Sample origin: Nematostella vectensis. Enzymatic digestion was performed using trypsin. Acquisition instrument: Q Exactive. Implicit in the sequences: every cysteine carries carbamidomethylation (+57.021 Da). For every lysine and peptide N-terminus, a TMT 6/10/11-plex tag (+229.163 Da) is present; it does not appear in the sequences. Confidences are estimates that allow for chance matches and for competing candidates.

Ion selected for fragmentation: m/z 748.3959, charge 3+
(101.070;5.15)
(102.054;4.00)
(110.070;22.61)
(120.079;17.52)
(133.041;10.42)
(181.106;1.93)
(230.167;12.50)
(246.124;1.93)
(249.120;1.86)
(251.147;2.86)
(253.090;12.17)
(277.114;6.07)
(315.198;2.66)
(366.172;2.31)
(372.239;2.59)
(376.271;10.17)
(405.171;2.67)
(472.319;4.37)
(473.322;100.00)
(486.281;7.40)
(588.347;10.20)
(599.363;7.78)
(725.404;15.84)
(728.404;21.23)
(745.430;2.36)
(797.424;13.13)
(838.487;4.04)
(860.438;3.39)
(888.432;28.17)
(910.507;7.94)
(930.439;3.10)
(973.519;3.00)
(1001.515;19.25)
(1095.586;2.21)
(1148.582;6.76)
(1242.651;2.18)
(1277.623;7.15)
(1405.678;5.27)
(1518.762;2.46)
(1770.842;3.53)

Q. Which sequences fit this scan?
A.
1. AANLECIFEQLHDPK, probability 99%

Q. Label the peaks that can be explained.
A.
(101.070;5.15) [immonium Q]
(102.054;4.00) [immonium E]
(110.070;22.61) [immonium H]
(120.079;17.52) [immonium F]
(133.041;10.42) [immonium C(cam)]
(181.106;1.93) [n/a]
(230.167;12.50) [whole tag]
(246.124;1.93) [n/a]
(249.120;1.86) [internal FE-CO]
(251.147;2.86) [internal LH]
(253.090;12.17) [internal HD]
(277.114;6.07) [internal FE]
(315.198;2.66) [n/a]
(366.172;2.31) [internal LHD]
(372.239;2.59) [b2]
(376.271;10.17) [y1]
(405.171;2.67) [internal FEQ]
(472.319;4.37) [n/a]
(473.322;100.00) [y2]
(486.281;7.40) [b3]
(588.347;10.20) [y3]
(599.363;7.78) [b4]
(725.404;15.84) [y4]
(728.404;21.23) [b5]
(745.430;2.36) [n/a]
(797.424;13.13) [n/a]
(838.487;4.04) [y5]
(860.438;3.39) [a6]
(888.432;28.17) [b6]
(910.507;7.94) [n/a]
(930.439;3.10) [n/a]
(973.519;3.00) [a7]
(1001.515;19.25) [b7]
(1095.586;2.21) [y7]
(1148.582;6.76) [b8]
(1242.651;2.18) [y8]
(1277.623;7.15) [b9]
(1405.678;5.27) [b10]
(1518.762;2.46) [b11]
(1770.842;3.53) [b13]

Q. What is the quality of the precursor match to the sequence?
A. m/z calculated: 748.4013. Resulting error: -7.3 ppm.

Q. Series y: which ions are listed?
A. y1, y2, y3, y4, y5, y7 and y8.